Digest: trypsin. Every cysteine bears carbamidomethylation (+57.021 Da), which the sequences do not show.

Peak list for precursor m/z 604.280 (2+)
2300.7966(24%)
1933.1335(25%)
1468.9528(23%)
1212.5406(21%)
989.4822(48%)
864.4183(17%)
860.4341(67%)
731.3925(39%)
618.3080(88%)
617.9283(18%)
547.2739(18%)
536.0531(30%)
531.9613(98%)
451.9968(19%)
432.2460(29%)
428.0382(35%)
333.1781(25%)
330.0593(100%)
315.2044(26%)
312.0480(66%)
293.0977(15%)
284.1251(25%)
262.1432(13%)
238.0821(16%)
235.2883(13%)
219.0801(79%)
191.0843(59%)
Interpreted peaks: a2 at 191.0843; b2 at 219.0801; y2 at 262.1432; b3-CH4SO at 284.1251; y3 at 333.1781; y4 at 432.2460; y5 at 547.2739; y6 at 618.3080; y7 at 731.3925; y8 at 860.4341; y9 at 989.4822
Proposed sequence: M[+15.9949]AEELADVADK
Confidence: high
Formula: C49H82N12O21S
Calculated mass: 1206.5438 Da
Matched intensity: 47%